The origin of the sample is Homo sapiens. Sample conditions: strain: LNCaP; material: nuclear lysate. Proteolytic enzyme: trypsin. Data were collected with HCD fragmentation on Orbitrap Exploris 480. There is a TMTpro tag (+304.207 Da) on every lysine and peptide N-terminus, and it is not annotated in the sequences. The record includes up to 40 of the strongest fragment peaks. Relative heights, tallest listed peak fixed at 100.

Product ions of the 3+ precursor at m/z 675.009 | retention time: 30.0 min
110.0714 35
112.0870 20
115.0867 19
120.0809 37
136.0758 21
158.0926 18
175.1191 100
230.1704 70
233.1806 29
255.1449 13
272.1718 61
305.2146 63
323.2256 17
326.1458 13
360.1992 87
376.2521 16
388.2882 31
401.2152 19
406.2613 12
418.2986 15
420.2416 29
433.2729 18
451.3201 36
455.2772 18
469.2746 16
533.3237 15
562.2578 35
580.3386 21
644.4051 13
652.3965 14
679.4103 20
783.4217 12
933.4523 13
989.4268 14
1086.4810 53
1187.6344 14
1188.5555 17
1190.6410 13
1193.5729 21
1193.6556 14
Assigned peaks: 175.12 -> y1; 360.20 -> y3; 562.26 -> y5; 989.43 -> y9; 1086.48 -> y10; 418.30 -> b1; 469.27 -> b5++; 158.09 -> y1-NH3; 644.41 -> b3-NH3; 112.09 -> immonium R-NH3; 120.08 -> immonium F; 305.21 -> intact tag
Peptide: LSRFEPPQSDSDGQR (90%)
Intensity explained: 43%; Bonds covered: 6 of 14; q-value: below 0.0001; Source protein: U2 snRNP-associated SURP motif-containing protein (U2SURP, O15042); Residues: 228-242; Precursor neutral mass: 2022.005 Da